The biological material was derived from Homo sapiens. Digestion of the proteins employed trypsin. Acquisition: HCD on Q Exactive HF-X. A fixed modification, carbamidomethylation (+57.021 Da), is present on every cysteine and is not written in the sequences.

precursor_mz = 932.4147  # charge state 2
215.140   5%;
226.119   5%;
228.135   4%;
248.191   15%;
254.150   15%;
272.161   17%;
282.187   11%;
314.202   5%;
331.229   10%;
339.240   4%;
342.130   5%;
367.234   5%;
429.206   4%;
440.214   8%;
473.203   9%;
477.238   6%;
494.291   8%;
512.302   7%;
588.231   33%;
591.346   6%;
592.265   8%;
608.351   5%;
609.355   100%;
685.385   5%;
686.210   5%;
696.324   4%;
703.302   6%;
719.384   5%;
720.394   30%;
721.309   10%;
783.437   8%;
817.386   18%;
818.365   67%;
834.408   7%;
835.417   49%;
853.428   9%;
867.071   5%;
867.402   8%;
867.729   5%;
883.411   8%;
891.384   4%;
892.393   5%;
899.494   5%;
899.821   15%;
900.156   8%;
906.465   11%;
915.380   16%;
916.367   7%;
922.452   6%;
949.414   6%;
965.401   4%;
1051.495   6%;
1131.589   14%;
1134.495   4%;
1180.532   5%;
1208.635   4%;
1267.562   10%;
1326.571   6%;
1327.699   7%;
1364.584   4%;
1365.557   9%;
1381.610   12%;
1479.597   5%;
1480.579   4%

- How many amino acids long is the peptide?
  16 residues in total.

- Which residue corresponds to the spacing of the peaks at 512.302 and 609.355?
  The gap is 97.053, which matches proline (P), residue mass 97.053.

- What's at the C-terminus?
  K (lysine).

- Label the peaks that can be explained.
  [(314.202, "y(2)+"), (512.302, "y(4)+"), (609.355, "y(5)+"), (891.384, "y(7)+"), (1365.557, "y(11)+"), (1479.597, "y(12)+"), (272.161, "b(3)+"), (494.291, "y(4)-H2O+"), (591.346, "y(5)-H2O+"), (922.452, "y(8)-H3PO4+"), (1051.495, "y(9)-H3PO4+"), (1180.532, "y(10)-H3PO4+"), (1267.562, "y(11)-H3PO4+"), (1381.610, "y(12)-H3PO4+"), (254.150, "b(3)-H2O+"), (367.234, "b(4)-H2O+")]

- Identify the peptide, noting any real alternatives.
  VATLNSEEES[+79.9663]DPPTYK[+4.0251] [98%]

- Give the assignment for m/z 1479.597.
  The peak at m/z 1479.597 is y(12)+: the last 12 residues (NSEEESDPPTYK), charge 1+.

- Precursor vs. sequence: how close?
  The calculated m/z comes out at 932.4135, for an error of +1.3 ppm.